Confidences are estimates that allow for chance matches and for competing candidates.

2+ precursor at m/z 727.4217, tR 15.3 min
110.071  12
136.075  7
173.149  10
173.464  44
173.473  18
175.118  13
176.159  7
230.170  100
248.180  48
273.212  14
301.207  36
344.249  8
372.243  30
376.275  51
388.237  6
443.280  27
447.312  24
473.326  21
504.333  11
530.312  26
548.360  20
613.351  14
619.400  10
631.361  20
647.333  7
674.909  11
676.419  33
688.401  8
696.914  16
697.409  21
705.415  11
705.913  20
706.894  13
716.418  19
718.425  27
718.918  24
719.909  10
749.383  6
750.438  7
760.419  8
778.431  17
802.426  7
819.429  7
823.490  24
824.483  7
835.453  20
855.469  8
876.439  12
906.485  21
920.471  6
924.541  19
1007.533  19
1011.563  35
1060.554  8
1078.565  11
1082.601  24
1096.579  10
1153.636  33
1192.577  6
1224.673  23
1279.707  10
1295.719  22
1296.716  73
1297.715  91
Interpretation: (tmt)-AAASTFGATAK(tmt)
Confidence in the match: confident, 99%
PTMs: a TMT 6/10/11-plex tag on the N-terminus and a TMT 6/10/11-plex tag on K11
Chemical formula: C59[13C]8H110N14[15N]2O19
Calculated mass: 1452.8342 Da
Precursor mass error: -3.7 ppm
Cleavages seen: 10 of 10
Species: Chaetomium thermophilum
Measured neutral mass: 1452.829 Da
Peak assignments: 230.170 = intact tag; 273.212 = a1; 301.207 = b1; 344.249 = a2; 372.243 = b2; 376.275 = y1; 443.280 = b3; 447.312 = y2; 530.312 = b4; 548.360 = y3; 613.351 = b5-H2O; 619.400 = y4; 631.361 = b5; 676.419 = y5; 718.425 = precursor-H2O^2; 750.438 = a6; 760.419 = b6-H2O; 778.431 = b6; 823.490 = y6; 835.453 = b7; 906.485 = b8; 924.541 = y7; 1007.533 = b9; 1011.563 = y8; 1060.554 = b10-H2O; 1078.565 = b10; 1082.601 = y9; 1153.636 = y10

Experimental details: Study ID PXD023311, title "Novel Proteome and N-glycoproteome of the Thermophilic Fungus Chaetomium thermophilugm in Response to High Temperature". Sample organism: Thermochaetoides thermophila. The sample was digested using trypsin. Mass spectrometer Q Exactive Plus, fragmentation HCD.